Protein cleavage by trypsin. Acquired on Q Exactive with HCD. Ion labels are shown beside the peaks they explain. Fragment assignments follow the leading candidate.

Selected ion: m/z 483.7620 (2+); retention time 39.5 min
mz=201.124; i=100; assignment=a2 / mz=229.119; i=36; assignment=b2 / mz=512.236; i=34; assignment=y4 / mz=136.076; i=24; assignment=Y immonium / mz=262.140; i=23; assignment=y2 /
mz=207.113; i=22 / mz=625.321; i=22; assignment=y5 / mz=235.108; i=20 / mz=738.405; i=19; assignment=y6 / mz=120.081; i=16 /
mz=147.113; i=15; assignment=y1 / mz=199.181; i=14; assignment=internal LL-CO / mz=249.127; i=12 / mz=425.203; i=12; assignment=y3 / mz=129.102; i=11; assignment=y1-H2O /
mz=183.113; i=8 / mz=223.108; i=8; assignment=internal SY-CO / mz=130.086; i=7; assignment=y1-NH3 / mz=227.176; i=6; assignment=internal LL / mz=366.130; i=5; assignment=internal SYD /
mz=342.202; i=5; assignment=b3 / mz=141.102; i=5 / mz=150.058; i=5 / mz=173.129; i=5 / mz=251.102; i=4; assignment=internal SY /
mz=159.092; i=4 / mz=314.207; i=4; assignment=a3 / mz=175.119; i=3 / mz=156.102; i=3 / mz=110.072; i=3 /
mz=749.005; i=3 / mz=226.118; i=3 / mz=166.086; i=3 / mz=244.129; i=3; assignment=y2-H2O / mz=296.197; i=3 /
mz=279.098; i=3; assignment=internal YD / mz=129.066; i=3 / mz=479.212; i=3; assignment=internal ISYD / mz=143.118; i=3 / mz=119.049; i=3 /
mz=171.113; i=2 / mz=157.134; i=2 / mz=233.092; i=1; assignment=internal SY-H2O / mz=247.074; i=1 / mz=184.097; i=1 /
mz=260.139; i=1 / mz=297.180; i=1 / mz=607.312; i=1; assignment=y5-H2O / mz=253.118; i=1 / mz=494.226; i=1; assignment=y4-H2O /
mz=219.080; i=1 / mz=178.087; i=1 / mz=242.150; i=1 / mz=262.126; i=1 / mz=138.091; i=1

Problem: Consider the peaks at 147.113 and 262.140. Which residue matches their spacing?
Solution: Delta = 115.027; match: aspartate (D) (residue mass 115.027).

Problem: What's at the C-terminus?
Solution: Lysine, K.

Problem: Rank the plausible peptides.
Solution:
1. DLLISYDK (0.99)

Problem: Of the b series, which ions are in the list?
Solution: b2 and b3.

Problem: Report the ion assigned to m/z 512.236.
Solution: That peak, m/z 512.236, is y4: the last 4 residues (SYDK), charge 1+.

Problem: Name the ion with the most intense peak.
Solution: The peak at m/z 201.124 is the ion a2, which here means the first 2 residues (DL), charge 1+, minus CO.